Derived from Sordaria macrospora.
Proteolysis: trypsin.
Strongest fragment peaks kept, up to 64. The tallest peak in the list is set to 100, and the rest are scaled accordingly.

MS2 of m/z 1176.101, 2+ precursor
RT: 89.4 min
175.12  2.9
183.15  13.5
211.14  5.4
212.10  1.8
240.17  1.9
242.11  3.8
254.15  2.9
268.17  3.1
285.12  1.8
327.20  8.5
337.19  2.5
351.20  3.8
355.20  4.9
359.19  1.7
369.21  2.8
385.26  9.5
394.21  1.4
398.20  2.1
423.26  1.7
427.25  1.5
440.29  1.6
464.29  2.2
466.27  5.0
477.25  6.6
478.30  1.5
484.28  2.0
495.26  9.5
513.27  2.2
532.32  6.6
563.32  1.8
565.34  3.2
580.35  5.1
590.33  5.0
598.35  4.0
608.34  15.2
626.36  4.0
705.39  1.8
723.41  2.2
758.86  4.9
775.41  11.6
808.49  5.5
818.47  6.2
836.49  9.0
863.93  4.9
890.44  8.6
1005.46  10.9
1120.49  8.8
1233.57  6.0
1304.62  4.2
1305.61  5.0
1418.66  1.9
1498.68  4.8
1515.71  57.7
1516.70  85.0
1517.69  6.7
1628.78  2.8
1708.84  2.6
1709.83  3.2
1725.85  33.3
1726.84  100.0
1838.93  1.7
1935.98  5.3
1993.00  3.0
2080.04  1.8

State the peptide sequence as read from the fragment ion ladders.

Converting the precursor at m/z 1176.101 (2+) to neutral mass gives 2350.187 Da.

y series, reading in from the C-terminus, initial value water plus a proton (19.018):
y1 175.12: +156.10 = R
y3 385.26: +210.14 = tentatively L/I + P, order unknown
y4 532.32: +147.06 = F
y6 775.41: +243.09 = tentatively D + Q, or E + N, or G + W, order unknown
y7 890.44: +115.03 = D
y8 1005.46: +115.02 = D
y9 1120.49: +115.03 = D
y10 1233.57: +113.08 = L/I
y11 1304.62: +71.05 = A
y12 1418.66: +114.04 = N
y13 1515.71: +97.05 = P
y14 1628.78: +113.07 = L/I
y15 1725.85: +97.07 = P
y16 1838.93: +113.08 = L/I
y17 1935.98: +97.05 = P
y18 1993.00: +57.02 = G
y19 2080.04: +87.04 = S
The gap from the last y ion to the whole peptide (MH+) is 271.15, which corresponds to unidentified residues

b-ion ladder, read starting at the N-terminus, from a single proton (1.007):
b(n) 359.19: +358.18 = unidentified residues
b(n) 513.27: +154.08 = tentatively G + P, order unknown
b(n) 626.36: +113.09 = L/I
b(n) 723.41: +97.05 = P
b(n) 836.49: +113.08 = L/I

From these steps alone: {271.15}SGPLPLPNALDDD{243.09}F{210.14}R. L is written for L/I.

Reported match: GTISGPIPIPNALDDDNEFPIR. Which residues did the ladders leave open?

271.15 Da is GTI, whose residues add up to 271.153.
243.09 Da is NE, whose residues add up to 243.086.
210.14 Da is PI, whose residues add up to 210.137.
Calculated mass 2350.180 Da; observed 2350.187 Da.

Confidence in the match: very strong
Marked peaks: y13 at 1515.71, y15 at 1725.85, b7-H2O at 608.34, internal PI-CO at 183.15, y6 at 775.41, y8 at 1005.46, y3 at 385.26, b6-H2O at 495.26, b9 at 836.49, y9 at 1120.49, y7 at 890.44, y4 at 532.32, b9-H2O at 818.47, y10 at 1233.57, a9 at 808.49, internal PI at 211.14, y17 at 1935.98, internal ISGP at 355.20, y13-NH3 at 1498.68, y11 at 1304.62, b7 at 626.36, a7 at 598.35, internal SGP at 242.11, internal GPI at 268.17, y18 at 1993.00, b3-H2O at 254.15, y1 at 175.12, y14 at 1628.78, b6 at 513.27, b8 at 723.41, b5-H2O at 398.20, y12 at 1418.66, internal PN at 212.10, y19 at 2080.04, b8-H2O at 705.39, b4 at 359.19, y16 at 1838.93